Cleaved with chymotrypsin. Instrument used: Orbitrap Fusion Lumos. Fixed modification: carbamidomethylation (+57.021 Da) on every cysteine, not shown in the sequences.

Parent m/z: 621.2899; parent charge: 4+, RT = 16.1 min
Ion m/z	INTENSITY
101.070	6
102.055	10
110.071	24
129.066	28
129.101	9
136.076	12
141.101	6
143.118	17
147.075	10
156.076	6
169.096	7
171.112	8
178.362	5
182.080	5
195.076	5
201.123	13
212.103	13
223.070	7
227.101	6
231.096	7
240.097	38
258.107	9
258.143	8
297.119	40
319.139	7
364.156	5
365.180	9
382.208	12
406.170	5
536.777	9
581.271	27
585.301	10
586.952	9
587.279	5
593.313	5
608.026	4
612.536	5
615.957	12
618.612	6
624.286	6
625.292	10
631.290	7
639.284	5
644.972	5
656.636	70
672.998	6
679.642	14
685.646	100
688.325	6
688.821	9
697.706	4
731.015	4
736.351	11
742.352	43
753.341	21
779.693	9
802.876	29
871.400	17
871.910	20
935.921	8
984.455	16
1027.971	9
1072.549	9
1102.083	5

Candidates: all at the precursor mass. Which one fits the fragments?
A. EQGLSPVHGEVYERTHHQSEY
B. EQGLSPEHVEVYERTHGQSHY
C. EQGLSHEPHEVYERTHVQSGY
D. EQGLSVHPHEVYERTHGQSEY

Selected: B, EQGLSPEHVEVYERTHGQSHY. Matched b and y ions by option: 9 for A, 17 for B, 8 for C and 9 for D.

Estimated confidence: high, 99%
Peak assignments: y17 3+ 685.65, y16 3+ 656.64, y19 3+ 742.35, b3-H2O 297.12, b2-H2O 240.10, y13 2+ 802.88, y14 3+ 581.27, H immonium 110.07, y12 2+ 753.34, int(GL-CO) 143.12, y14 2+ 871.40, y16 2+ 984.46, int(LS) 201.12, Y immonium 136.08, a1 102.06, y11 2+ 688.82, y17 2+ 1027.97, b2 258.11, int(GLS) 258.14, int(GL) 171.11, y15 2+ 935.92, y2 319.14, Q immonium 101.07, int(PE) 227.10, y15 3+ 624.29, y10 2+ 639.28, y1 182.08, y3 406.17